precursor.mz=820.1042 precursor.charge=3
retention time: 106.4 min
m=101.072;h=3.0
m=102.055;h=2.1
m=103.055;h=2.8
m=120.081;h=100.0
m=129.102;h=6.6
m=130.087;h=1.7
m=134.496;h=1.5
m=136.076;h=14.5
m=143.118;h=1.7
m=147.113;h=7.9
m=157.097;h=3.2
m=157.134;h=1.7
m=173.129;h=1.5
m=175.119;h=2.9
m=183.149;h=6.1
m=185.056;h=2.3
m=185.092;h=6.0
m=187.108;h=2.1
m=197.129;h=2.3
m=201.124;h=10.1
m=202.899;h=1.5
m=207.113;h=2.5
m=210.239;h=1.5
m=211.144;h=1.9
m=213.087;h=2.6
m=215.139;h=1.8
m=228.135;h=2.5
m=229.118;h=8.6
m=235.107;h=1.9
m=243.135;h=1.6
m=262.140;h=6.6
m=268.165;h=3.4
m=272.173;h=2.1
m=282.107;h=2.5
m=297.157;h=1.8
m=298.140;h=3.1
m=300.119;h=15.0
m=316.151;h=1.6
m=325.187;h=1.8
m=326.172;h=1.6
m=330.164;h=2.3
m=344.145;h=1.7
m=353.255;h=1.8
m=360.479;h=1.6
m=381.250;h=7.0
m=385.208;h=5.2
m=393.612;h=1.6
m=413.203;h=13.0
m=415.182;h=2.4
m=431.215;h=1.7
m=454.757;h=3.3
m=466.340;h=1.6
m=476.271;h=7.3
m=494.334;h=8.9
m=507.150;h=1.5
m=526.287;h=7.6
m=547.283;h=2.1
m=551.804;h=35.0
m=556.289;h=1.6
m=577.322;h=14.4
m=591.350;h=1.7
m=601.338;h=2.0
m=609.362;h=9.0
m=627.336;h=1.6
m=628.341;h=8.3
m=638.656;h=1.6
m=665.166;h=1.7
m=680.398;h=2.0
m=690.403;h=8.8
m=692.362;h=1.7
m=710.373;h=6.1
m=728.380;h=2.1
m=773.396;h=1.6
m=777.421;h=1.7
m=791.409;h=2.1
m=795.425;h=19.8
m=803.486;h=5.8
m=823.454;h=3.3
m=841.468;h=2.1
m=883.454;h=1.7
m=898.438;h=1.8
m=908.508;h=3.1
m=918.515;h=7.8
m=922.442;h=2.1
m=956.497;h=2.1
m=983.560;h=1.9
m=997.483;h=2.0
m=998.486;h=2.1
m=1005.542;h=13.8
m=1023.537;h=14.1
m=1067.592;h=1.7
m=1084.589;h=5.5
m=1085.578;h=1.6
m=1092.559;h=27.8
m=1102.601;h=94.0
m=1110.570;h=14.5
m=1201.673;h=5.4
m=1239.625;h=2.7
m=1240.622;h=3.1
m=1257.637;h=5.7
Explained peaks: 147.113 = y1; 262.140 = y2; 476.271 = y4; 577.322 = y5; 690.403 = y6; 803.486 = y7; 918.515 = y8; 1005.542 = y9; 1102.601 = y10; 551.804 = y10++; 1201.673 = y11; 601.338 = y11++; 211.144 = b2; 268.165 = b3; 381.250 = b4; 494.334 = b5; 609.362 = b6; 680.398 = b7; 795.425 = b8; 908.508 = b9; 1023.537 = b10; 1110.570 = b11; 1257.637 = b12; 129.102 = y1-H2O; 130.087 = y1-NH3; 1084.589 = y10-H2O; 1085.578 = y10-NH3; 591.350 = b6-H2O; 777.421 = b8-H2O; 1092.559 = b11-H2O; 1239.625 = b12-H2O; 183.149 = a2; 353.255 = a4; 466.340 = a5; 157.097 = int PS-CO; 185.092 = int PS; 197.129 = int VP; 201.124 = int LD-CO; 207.113 = int SF-CO; 215.139 = int IT; 229.118 = int LD; 235.107 = int SF; 282.107 = int PSD-H2O; 298.140 = int LDS-H2O; 300.119 = int PSD; 316.151 = int LDS; 330.164 = int TID; 344.145 = int DLD; 413.203 = int PSDL; 415.182 = int LDAD; 431.215 = int TTID; 526.287 = int PSDLI; 627.336 = int PSDLIT; 120.081 = Imm-F; 1240.622 = b12-H2O M+1
Top hit: PLGILDADLDSFVPSDLITTIDK (firm)
Elemental formula: C111H180N24O38
Error: +0.7 ppm
Explained intensity: 83%
From protein: 2-oxoglutarate dehydrogenase-like, mitochondrial (OGDHL, Q9ULD0)
Protein positions: 136-158
Organism: Homo sapiens
Neutral mass: 2457.291 Da

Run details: The sample was obtained from Homo sapiens. Fragmentation mode: HCD.